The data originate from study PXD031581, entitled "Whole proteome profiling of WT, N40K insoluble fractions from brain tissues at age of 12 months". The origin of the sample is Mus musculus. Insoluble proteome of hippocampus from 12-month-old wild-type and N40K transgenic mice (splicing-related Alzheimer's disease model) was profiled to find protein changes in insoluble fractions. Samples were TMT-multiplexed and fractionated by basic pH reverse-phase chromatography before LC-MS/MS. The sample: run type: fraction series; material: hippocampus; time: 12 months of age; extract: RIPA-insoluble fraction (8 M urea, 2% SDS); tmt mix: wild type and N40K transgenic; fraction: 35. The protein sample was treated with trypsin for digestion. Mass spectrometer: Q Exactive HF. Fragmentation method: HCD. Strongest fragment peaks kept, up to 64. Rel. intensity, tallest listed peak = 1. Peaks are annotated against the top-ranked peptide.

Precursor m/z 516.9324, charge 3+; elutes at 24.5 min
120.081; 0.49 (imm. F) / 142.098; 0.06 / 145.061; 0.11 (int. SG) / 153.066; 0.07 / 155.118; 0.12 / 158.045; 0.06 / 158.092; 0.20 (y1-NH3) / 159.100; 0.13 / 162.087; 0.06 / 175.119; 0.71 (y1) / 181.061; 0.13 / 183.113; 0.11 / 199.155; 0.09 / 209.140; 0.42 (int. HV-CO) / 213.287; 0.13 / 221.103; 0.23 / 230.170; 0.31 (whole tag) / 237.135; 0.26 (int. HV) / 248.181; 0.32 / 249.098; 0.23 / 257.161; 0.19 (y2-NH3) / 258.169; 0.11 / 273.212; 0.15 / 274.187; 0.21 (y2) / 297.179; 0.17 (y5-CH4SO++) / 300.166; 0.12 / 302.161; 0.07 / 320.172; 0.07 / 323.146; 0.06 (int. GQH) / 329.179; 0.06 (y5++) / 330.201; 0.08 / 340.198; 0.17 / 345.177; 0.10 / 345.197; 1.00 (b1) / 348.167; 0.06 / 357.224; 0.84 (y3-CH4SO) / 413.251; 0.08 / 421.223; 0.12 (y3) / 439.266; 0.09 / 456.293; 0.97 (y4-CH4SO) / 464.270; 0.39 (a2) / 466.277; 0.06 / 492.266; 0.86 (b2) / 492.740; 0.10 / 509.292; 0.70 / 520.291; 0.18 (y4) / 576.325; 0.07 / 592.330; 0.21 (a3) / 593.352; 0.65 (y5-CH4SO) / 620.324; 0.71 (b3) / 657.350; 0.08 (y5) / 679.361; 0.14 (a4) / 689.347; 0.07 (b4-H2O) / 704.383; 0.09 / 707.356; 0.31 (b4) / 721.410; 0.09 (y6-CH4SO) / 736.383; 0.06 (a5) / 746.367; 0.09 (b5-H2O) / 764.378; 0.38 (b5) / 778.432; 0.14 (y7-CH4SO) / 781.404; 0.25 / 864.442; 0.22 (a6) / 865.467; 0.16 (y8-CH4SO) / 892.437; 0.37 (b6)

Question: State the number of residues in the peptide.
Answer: Its length is 11 residues.

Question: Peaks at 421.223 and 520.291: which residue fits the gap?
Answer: Subtraction gives 99.068, which matches the residue mass of valine (V) (99.068).

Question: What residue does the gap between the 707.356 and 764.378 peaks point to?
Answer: They sit 57.022 apart, and that matches glycine (G) (residue mass 57.021).

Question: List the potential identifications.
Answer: [TMT6plex]-DFQSGQHVM[Oxidation]VR 0.99

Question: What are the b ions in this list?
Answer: b1, b2, b3, b4, b5 and b6.

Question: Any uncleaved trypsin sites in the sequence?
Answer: None.

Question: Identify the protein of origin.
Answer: Vesicle-fusing ATPase (Nsf, P46460), residues 28 to 38.